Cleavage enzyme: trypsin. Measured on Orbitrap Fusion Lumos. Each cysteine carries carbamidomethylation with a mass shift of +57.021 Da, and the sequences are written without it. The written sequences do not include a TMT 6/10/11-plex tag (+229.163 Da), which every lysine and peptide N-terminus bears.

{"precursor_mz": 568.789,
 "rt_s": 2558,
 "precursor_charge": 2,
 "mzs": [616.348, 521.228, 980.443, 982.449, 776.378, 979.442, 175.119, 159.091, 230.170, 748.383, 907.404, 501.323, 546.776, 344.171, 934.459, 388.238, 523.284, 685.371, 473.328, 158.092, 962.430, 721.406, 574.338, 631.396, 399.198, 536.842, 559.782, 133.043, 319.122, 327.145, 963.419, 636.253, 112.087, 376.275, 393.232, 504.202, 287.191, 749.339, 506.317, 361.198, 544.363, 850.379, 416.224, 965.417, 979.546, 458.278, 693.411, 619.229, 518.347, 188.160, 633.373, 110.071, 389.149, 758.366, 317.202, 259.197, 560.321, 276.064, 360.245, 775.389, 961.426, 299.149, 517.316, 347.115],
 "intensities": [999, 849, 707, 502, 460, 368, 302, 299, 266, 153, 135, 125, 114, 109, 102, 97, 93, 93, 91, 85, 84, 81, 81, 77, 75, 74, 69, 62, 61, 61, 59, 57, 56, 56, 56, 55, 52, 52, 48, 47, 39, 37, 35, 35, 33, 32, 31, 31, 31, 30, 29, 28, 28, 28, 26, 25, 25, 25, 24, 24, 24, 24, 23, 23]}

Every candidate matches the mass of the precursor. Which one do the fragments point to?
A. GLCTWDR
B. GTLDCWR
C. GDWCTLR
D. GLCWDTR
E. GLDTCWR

Result: B, GTLDCWR. Tally of matched b and y ions: 3 for A, 11 for B, 3 for C, 3 for D and 7 for E.

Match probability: 0.99
Fragment ions: Imm-R-17 (112.087), Imm-C(cam) (133.043), y_1-17 (158.092), Imm-W (159.091), y_1 (175.119), intact tag (230.170), a_1 (259.197), DC internal (276.064), b_1 (287.191), CW-28 internal (319.122), y_2-17 (344.171), CW internal (347.115), a_2 (360.245), y_2 (361.198), b_2 (388.238), LDC internal (389.149), a_3 (473.328), b_3 (501.323), y_3-17 (504.202), y_3 (521.228), p-18^2 (559.782), b_4 (616.348), y_4-17 (619.229), y_4 (636.253), a_5 (748.383), y_5 (749.339), b_5-18 (758.366), b_5 (776.378), y_6 (850.379)